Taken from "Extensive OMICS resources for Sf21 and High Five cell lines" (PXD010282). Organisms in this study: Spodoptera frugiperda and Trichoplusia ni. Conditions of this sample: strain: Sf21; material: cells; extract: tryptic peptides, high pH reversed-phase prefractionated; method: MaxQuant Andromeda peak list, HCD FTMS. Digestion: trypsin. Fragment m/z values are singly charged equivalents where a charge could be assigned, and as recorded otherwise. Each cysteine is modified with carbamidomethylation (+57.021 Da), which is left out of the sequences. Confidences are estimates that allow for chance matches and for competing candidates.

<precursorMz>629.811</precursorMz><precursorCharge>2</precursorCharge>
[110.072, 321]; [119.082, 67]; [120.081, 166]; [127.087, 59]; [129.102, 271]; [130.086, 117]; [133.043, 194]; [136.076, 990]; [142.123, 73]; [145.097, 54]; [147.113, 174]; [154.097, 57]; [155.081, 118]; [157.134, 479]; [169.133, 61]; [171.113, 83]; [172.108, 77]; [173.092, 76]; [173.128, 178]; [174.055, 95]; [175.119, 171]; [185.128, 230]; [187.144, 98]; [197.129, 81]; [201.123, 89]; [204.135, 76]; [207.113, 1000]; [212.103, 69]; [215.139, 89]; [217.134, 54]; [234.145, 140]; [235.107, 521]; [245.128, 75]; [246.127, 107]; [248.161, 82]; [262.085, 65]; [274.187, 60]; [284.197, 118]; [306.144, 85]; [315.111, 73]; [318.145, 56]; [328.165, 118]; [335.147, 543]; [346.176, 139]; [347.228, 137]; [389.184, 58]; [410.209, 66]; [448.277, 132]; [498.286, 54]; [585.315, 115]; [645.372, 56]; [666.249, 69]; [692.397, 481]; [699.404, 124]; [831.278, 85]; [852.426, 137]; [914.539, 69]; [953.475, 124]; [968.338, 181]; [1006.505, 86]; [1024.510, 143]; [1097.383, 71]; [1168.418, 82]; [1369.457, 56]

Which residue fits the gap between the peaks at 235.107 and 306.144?
The residue matching the gap of 71.037 is alanine (A), residue mass 71.037.

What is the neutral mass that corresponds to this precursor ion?
1257.607 Da, which is the difference m/z − 1.00728 multiplied by 2.

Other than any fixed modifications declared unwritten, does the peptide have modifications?
No, there is none to report.

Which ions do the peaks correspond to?
y1 = 147.113; y2 = 234.145; y3 = 347.228; y4 = 448.277; y6 = 692.397; y7 = 852.426; y8 = 953.475; y9 = 1024.510; b2 = 235.107; b3 = 306.144; y1-H2O = 129.102; y1-NH3 = 130.086; y9-H2O = 1006.505; b4-H2O = 389.184; a2 = 207.113; internal-AT-CO = 145.097; internal-AT-H2O = 155.081; internal-AT = 173.092; internal-LS-CO = 173.128; internal-TL-CO = 187.144; internal-TL-H2O = 197.129; internal-LS = 201.123; internal-TL = 215.139; internal-PF-CO = 217.134; internal-PF = 245.128; internal-TC = 262.085; internal-PFT-H2O = 328.165; internal-PFT = 346.176; immonium F = 120.081; immonium C(cam) = 133.043; immonium Y = 136.076

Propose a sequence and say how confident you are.
1. AYATCPFTLSK | 99%

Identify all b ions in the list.
b2 and b3.

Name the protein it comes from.
SFRICE_017714 (SFRICE_017714, A0A2H1VUV0, Spodoptera frugiperda), residues 651 to 661; number of other genes with the same peptide: 2.